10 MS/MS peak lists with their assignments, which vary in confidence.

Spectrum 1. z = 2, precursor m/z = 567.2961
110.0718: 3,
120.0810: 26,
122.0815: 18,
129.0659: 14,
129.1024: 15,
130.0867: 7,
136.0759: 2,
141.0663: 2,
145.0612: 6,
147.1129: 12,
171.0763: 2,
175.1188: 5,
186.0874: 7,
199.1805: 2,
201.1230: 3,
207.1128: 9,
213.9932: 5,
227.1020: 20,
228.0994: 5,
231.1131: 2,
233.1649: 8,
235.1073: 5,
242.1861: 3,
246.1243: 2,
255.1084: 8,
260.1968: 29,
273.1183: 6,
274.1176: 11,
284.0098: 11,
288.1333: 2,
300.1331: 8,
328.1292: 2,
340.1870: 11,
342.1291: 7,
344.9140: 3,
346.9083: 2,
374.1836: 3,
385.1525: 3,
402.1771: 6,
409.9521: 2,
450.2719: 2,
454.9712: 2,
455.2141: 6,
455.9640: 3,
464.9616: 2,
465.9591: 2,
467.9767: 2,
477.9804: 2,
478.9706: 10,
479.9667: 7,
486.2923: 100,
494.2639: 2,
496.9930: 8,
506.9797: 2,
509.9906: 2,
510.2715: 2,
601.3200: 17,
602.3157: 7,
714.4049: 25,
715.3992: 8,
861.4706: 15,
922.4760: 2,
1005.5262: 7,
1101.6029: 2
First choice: GAGSFLDPEIK
ID confidence: near certain, 99%
PTMs: none; Monoisotopic mass: 1132.5764 Da; Explained intensity: 68%; Organism: Homo sapiens; Neutral mass: 1132.578 Da; Residues the ladder does not order: G1-A2, P8-E9
Fragment assignments:
mz,ion
486.2923,y_4
260.1968,y_2
120.0810,immonium F
714.4049,y_6
227.1020,int PE
601.3200,y_5
129.1024,y_1-H2O
861.4706,y_7
129.0659,b_2
147.1129,y_1
340.1870,int PEI
207.1128,int SF-CO
255.1084,b_4-H2O
130.0867,y_1-NH3
342.1291,int DPE
186.0874,b_3
1005.5262,y_9
402.1771,b_5-H2O
455.2141,int LDPE
145.0612,int GS
273.1183,b_4
235.1073,int SF
242.1861,y_2-H2O
494.2639,y_9-H2O++

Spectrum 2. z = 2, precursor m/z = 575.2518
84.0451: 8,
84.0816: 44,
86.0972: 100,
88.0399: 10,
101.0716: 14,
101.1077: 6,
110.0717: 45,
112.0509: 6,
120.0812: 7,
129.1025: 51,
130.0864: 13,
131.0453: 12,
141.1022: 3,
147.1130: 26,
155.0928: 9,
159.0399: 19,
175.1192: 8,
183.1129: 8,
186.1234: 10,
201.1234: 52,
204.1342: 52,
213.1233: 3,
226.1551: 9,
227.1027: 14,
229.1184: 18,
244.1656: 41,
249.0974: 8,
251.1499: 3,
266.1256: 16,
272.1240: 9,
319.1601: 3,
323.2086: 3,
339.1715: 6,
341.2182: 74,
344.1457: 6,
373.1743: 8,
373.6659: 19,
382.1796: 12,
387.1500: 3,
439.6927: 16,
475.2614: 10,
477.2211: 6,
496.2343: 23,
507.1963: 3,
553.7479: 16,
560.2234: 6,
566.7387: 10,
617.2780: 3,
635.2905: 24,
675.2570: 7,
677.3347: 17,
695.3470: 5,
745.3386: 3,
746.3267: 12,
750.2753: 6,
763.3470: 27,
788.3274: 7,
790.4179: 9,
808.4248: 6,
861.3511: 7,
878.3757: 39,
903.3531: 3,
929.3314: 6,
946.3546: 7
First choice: (carb)-DLDQC(cam)RDGK
ID confidence: near certain, 99%
PTMs: carbamylation on the N-terminus and carbamidomethylation on C5; Monoisotopic mass: 1148.4880 Da; Explained intensity: 65%; Organism: Homo sapiens; Neutral mass: 1148.489 Da; Residues the ladder does not order: none
Fragment assignments:
mz,ion
86.0972,immonium L/I
204.1342,y_2
201.1234,int LD-CO
129.1025,y_1-H2O
84.0816,immonium K-NH3
878.3757,y_7
763.3470,y_6
147.1130,y_1
635.2905,y_5
496.2343,y_8++
159.0399,b_1
373.6659,y_6-NH3++
229.1184,int LD
439.6927,y_7++
101.0716,immonium Q
130.0864,y_1-NH3
382.1796,y_6++
131.0453,a_1
746.3267,y_6-NH3
88.0399,immonium D
186.1234,y_2-H2O
566.7387,p-NH3++
475.2614,y_4
272.1240,b_2
373.1743,y_6-H2O++
84.0451,immonium Q-NH3
861.3511,y_7-NH3
929.3314,b_7-NH3
560.2234,int DQC(cam)R
101.1077,immonium K
387.1500,b_3
319.1601,y_3
745.3386,y_6-H2O
617.2780,y_5-H2O

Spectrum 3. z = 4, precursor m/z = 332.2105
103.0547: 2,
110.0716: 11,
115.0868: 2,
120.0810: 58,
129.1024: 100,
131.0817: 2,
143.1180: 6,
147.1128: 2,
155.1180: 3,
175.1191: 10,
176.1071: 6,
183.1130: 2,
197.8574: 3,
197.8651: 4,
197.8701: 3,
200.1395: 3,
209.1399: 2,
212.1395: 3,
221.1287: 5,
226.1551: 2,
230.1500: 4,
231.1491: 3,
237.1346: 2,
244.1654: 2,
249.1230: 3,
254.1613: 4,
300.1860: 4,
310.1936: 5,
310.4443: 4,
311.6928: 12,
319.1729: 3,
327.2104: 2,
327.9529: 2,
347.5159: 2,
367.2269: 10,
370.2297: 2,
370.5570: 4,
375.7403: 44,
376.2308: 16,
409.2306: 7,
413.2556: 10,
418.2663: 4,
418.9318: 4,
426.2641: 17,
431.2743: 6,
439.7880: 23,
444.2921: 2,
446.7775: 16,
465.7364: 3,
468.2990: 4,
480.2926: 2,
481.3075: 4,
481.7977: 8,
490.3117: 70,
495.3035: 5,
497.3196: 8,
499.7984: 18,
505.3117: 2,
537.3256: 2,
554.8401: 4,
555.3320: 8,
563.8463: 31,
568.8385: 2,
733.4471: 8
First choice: AKFTKPRPRPK
ID confidence: near certain, 99%
PTMs: none; Monoisotopic mass: 1324.8092 Da; Explained intensity: 70%; Organism: Homo sapiens; Neutral mass: 1324.813 Da; Residues the ladder does not order: P8-R9
Fragment assignments:
mz,ion
129.1024,y_1-H2O
490.3117,y_8++
120.0810,immonium F
375.7403,y_6++
563.8463,y_9++
439.7880,y_7++
376.2308,y_9+++
367.2269,y_6-NH3++
481.7977,y_8-NH3++
555.3320,y_9-NH3++
733.4471,y_6-NH3
497.3196,y_4
431.2743,y_7-NH3++
221.1287,int FT-CO
554.8401,y_9-H2O++
481.3075,y_8-H2O++
230.1500,int TK
254.1613,int PR
418.9318,y_10+++
200.1395,b_2
249.1230,int FT
212.1395,int TK-H2O
244.1654,y_2
147.1128,y_1
327.9529,p-NH3++++
327.2104,y_5++
226.1551,y_2-H2O
505.3117,int KFTK
183.1130,b_2-NH3
480.2926,y_4-NH3

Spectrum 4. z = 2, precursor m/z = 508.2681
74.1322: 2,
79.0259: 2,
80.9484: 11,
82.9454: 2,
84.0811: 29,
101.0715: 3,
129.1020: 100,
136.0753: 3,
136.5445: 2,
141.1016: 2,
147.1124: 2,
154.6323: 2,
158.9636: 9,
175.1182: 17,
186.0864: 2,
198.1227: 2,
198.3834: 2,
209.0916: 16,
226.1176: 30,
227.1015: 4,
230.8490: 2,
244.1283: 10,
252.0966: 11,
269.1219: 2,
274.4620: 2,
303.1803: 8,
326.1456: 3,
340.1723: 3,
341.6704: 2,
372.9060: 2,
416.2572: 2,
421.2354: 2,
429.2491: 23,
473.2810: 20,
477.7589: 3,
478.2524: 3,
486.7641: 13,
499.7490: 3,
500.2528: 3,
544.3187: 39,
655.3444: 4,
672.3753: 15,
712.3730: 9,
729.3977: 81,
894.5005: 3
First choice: (carb)-DKGQAGLQR
ID confidence: near certain, 99%
PTMs: carbamylation on the N-terminus; Monoisotopic mass: 1014.5207 Da; Explained intensity: 50%; Neutral mass: 1014.522 Da; Residues the ladder does not order: L7-Q8
Fragment assignments:
mz,ion
729.3977,y_7
544.3187,y_5
84.0811,immonium K-NH3
429.2491,y_8++
473.2810,y_4
175.1182,y_1
672.3753,y_6
712.3730,y_7-NH3
655.3444,y_6-NH3
500.2528,p-NH3++ isotope
499.7490,p-NH3++
101.0715,immonium Q
326.1456,b_3-H2O
269.1219,b_2-H2O
416.2572,y_3
186.0864,int GQ

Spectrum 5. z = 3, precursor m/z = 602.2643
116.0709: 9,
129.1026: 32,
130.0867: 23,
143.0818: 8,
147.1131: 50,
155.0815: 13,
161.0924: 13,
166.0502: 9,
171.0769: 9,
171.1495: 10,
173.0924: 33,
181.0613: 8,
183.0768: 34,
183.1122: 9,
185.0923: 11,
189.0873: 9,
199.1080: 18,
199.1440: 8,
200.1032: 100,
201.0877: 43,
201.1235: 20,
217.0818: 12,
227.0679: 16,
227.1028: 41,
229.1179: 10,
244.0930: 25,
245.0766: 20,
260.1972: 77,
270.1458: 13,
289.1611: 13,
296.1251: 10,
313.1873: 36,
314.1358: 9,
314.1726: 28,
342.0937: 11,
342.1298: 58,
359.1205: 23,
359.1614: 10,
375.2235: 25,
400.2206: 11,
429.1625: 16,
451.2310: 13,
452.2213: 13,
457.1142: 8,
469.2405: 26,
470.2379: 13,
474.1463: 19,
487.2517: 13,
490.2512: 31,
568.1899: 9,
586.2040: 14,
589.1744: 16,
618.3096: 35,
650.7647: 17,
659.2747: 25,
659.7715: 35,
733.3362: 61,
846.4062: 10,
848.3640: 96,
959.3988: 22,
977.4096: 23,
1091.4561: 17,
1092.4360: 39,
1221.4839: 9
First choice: AQLSSPEDQ(deam)DDQDDIK
ID confidence: near certain, 99%
PTMs: deamidation on Q9; Monoisotopic mass: 1803.7646 Da; Explained intensity: 75%; Organism: Homo sapiens; Neutral mass: 1803.771 Da; Residues the ladder does not order: A1-Q2
Fragment assignments:
mz,ion
200.1032,b_2
848.3640,y_7
260.1972,y_2
733.3362,y_6
342.1298,int PED
147.1131,y_1
227.1028,int PE
1092.4360,y_9
313.1873,b_3
618.3096,y_5
659.7715,y_11++
183.0768,b_2-NH3
129.1026,y_1-H2O
490.2512,y_4
469.2405,b_5-H2O
244.0930,int DQ
375.2235,y_3
130.0867,y_1-NH3
359.1205,int DDQ
977.4096,y_8
959.3988,y_8-H2O
245.0766,int ED
201.1235,int LS
474.1463,int DDQD
199.1080,int PE-CO
650.7647,y_11-H2O++
429.1625,int SPED
227.0679,int ED-H2O
586.2040,int PEDQ(deam)D
487.2517,b_5
217.0818,int ED-CO
185.0923,int SP
400.2206,b_4
296.1251,int SPE-H2O
229.1179,int DI
314.1358,int SPE
1221.4839,y_10
183.1122,int LS-H2O

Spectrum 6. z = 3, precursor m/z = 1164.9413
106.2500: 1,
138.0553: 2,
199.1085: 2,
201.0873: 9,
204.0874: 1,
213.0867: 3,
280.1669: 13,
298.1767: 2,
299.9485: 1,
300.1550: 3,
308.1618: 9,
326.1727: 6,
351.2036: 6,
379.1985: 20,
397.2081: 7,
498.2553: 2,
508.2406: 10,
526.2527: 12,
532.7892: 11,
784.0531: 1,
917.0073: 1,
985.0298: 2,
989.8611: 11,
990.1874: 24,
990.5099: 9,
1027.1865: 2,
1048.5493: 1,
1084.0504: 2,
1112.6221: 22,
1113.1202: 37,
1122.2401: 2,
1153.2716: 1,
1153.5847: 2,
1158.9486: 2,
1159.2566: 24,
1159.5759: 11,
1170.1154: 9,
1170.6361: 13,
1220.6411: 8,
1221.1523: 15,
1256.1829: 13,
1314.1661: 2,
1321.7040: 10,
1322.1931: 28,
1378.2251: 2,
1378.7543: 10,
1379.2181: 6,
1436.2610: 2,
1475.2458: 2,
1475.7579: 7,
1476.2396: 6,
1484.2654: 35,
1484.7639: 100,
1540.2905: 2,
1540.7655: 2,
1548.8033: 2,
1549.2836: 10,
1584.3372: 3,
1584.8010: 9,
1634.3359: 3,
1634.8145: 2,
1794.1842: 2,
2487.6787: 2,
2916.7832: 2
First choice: EPVAEPDIMATN(deam)GVVHVITNVLQPPANRPQER
ID confidence: likely, 80%
Runners-up: EPVAEPDIMATNGVVHVITNVLQ(deam)PPANRPQER - long shot, 5%
Organism: Homo sapiens; Neutral mass: 3491.802 Da
Fragment assignments for the leading candidate:
mz,ion
1484.7639,y_27++ isotope
1113.1202,y_20++ isotope
1484.2654,y_27++
1159.2566,p-NH3+++
1112.6221,y_20++
379.1985,b_4-H2O
1221.1523,y_22++ isotope
1256.1829,y_23++
526.2527,b_5
532.7892,y_9++
1321.7040,y_24++
508.2406,b_5-H2O
308.1618,b_3-H2O
1170.1154,y_21++
1220.6411,y_22++
397.2081,b_4
1475.7579,y_27-NH3++
326.1727,b_3
1584.3372,y_29++
300.1550,int VAE
498.2553,a_5
1475.2458,y_27-H2O++
1158.9486,p-H2O+++
1548.8033,y_28++
298.1767,a_3
1378.2251,y_25++
1540.2905,y_28-NH3++
985.0298,y_17++
199.1085,a_2

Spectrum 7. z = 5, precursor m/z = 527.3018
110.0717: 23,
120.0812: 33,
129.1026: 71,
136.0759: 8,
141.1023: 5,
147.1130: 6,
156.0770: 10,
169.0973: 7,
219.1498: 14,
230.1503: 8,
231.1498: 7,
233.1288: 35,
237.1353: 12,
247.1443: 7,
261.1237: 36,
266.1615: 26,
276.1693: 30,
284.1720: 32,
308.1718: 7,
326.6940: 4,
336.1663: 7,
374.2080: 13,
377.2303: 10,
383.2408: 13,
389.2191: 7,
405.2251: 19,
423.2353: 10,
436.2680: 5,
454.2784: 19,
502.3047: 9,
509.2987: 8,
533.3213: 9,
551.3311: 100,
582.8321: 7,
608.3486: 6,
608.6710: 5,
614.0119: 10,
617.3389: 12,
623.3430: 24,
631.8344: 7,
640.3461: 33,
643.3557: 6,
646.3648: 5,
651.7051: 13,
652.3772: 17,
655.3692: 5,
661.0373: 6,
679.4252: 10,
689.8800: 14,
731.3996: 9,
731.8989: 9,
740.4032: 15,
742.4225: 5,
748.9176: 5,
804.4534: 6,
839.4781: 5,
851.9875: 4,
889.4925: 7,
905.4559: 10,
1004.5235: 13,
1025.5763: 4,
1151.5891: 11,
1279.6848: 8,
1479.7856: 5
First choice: KFVFRPELFDVTKPYITPAVHK
ID confidence: near certain, 99%
PTMs: none; Monoisotopic mass: 2631.4577 Da; Explained intensity: 79%; Organism: Homo sapiens; Neutral mass: 2631.473 Da; Residues the ladder does not order: K1-F2, V3-L8, P14-Y15
Fragment assignments:
mz,ion
551.3311,y_5
129.1026,y_1-H2O
261.1237,int PY
233.1288,int PY-CO
120.0812,immonium F
640.3461,b_10++
284.1720,y_2
276.1693,b_2
266.1615,y_2-H2O
623.3430,b_15+++
110.0717,immonium H
454.2784,y_4
405.2251,int PAVH
652.3772,y_6
740.4032,b_12++
219.1498,int FV-CO
689.8800,b_11++
383.2408,y_3
374.2080,int PYI
237.1353,int VH
731.8989,b_12-H2O++ isotope
731.3996,b_12-H2O++
502.3047,int KPYI
509.2987,b_8++
1279.6848,b_10
136.0759,immonium Y
230.1503,int TK
169.0973,int PA
631.8344,b_10-NH3++
308.1718,int AVH
582.8321,b_9++
389.2191,int KPY
247.1443,int FV
661.0373,b_16+++
804.4534,b_13++
147.1130,y_1
436.2680,y_4-H2O
141.1023,int PA-CO
1025.5763,y_9
326.6940,y_6++

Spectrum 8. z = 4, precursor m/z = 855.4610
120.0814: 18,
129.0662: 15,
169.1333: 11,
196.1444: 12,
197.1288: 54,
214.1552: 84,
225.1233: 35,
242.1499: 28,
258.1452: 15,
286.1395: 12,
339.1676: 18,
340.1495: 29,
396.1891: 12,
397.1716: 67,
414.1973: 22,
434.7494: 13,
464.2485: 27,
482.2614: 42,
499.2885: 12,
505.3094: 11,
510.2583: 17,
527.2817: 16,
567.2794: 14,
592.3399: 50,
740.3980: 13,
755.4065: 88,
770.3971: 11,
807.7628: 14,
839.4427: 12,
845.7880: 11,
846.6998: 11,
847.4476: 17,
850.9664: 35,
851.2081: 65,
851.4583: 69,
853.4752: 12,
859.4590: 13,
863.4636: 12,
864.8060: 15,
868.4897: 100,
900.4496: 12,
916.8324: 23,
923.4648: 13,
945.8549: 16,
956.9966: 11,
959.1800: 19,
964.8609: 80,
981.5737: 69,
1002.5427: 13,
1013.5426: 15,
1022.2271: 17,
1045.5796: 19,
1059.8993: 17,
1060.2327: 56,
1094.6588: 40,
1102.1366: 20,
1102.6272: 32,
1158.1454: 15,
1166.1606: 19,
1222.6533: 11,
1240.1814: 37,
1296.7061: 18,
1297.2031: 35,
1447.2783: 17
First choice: QIDGIGSGVNFQLNNQHKFNILILYSTTRK
ID confidence: near certain, 99%
PTMs: none; Monoisotopic mass: 3417.8157 Da; Explained intensity: 72%; Organism: Homo sapiens; Neutral mass: 3417.815 Da; Residues the ladder does not order: Q1-I2, D3-G4, G8-V9, N10-F11, Q12-L13, N14-I21, T27-K30
Fragment assignments:
mz,ion
868.4897,y_7
755.4065,y_6
214.1552,a_2
964.8609,y_25+++
981.5737,y_8
851.4583,y_7-NH3
397.1716,b_4-NH3
851.2081,p-NH3++++
1060.2327,y_28+++ isotope
592.3399,y_5
1094.6588,y_9
225.1233,b_2-NH3
850.9664,p-H2O++++
1297.2031,y_21++ isotope
340.1495,b_3-NH3
242.1499,b_2
916.8324,y_23+++
414.1973,b_4
1166.1606,y_19++
1045.5796,y_17++
1296.7061,y_21++
339.1676,b_3-H2O
120.0814,immonium F
1059.8993,y_28+++
510.2583,b_5-NH3
945.8549,y_24+++
527.2817,b_5
864.8060,y_21+++
258.1452,int IGS
567.2794,b_6-NH3
434.7494,y_7++
923.4648,b_10-H2O
1002.5427,y_26+++
286.1395,int IDG
396.1891,b_4-H2O
499.2885,a_5
505.3094,y_4

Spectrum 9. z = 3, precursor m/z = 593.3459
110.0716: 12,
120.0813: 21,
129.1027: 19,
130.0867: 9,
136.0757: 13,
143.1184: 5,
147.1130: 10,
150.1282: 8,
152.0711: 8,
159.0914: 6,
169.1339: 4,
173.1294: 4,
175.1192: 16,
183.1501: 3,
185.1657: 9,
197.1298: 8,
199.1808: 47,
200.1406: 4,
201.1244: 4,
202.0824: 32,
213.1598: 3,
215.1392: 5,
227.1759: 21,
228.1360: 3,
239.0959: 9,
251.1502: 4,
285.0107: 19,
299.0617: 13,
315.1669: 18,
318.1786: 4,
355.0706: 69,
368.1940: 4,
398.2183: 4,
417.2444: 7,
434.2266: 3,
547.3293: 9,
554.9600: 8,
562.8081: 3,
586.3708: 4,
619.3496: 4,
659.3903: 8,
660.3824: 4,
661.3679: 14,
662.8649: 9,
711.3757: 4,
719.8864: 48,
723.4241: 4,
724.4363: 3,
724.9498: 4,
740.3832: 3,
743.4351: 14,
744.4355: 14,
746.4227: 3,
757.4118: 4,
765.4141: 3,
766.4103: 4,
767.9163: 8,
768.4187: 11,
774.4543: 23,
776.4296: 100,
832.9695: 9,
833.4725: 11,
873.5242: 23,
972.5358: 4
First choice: LIINSITTRIEFTTR
ID confidence: near certain, 99%
PTMs: none; Monoisotopic mass: 1777.0098 Da; Explained intensity: 42%; Organism: Homo sapiens; Neutral mass: 1777.016 Da; Residues the ladder does not order: T7-R9, I10-T14
Fragment assignments:
mz,ion
776.4296,y_13++
719.8864,y_12++
199.1808,a_2
227.1759,b_2
120.0813,immonium F
315.1669,int INS
175.1192,y_1
768.4187,y_13-NH3++ isotope
833.4725,y_14++ isotope
662.8649,y_11++
832.9695,y_14++
767.9163,y_13-NH3++
619.3496,y_10++
766.4103,y_6
711.3757,y_12-NH3++
562.8081,y_9++

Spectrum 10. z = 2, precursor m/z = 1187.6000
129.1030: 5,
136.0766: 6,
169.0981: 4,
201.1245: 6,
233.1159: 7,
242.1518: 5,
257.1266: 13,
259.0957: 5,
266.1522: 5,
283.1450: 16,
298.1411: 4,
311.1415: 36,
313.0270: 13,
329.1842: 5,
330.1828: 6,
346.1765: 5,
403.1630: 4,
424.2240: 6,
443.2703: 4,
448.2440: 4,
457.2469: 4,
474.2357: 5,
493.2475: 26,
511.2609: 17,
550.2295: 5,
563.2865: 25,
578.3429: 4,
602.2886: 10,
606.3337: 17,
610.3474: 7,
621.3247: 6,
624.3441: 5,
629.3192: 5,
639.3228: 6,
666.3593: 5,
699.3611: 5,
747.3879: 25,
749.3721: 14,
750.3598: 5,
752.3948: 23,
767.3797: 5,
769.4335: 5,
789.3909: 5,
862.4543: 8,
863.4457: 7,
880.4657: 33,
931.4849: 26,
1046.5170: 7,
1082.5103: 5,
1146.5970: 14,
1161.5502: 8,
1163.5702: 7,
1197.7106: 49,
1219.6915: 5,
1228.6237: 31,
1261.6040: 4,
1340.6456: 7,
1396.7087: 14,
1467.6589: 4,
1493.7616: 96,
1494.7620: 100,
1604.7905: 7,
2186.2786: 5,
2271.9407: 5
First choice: YFISLQQPPAPAEPESAVDVSK via the M+1 peak
ID confidence: very likely, 85%
PTMs: none; Monoisotopic mass: 2372.1900 Da; Explained intensity: 66%; Organism: Homo sapiens; Neutral mass: 2373.185 Da (M+1 peak); Residues the ladder does not order: Y1-F2, P9-A10, P11-E13, P14-V18, D19-K22
Fragment assignments:
mz,ion
1494.7620,y_15 isotope
1493.7616,y_15
311.1415,b_2
880.4657,b_7
1228.6237,y_12
931.4849,y_9
493.2475,b_4-H2O
563.2865,int PPAPAE
747.3879,y_15++
606.3337,b_5-H2O
511.2609,b_4
283.1450,a_2
1396.7087,y_14
257.1266,int QQ
862.4543,b_7-H2O
863.4457,b_7-NH3
1604.7905,y_16-NH3
201.1245,int IS
424.2240,b_3
136.0766,immonium Y
266.1522,int PPA
242.1518,int LQ
624.3441,b_5
329.1842,int SLQ
129.1030,y_1-H2O
298.1411,int PAE
448.2440,y_4
457.2469,int SLQQ
169.0981,int PA

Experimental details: The sample originates from Homo sapiens. Protease: trypsin. For these spectra the fragmentation method was HCD.